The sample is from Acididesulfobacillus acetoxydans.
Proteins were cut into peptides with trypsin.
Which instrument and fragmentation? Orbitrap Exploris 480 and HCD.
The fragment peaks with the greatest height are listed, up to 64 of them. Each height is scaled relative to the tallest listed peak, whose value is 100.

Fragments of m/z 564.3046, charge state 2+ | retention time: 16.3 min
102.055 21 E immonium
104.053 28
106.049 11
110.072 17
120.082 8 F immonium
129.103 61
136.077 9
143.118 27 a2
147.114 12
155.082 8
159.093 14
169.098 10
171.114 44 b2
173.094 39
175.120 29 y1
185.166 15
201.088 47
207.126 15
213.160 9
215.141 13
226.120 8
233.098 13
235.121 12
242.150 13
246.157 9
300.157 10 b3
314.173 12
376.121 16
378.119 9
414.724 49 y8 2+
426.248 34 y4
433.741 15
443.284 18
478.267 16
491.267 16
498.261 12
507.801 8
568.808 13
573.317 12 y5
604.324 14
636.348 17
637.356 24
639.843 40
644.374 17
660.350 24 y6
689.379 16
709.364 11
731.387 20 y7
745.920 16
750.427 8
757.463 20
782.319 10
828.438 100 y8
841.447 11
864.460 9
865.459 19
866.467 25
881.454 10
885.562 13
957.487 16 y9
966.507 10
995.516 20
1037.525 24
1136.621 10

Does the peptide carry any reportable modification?
No.

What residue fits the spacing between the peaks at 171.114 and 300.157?
With a residue mass of 129.043, glutamate (E) matches the gap of 129.043.

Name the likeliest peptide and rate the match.
VAEPASFPGPR
Conf.: probable, 90%

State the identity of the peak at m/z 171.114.
Peak at m/z 171.114, assigned b2: the first 2 residues (VA), charge 1+.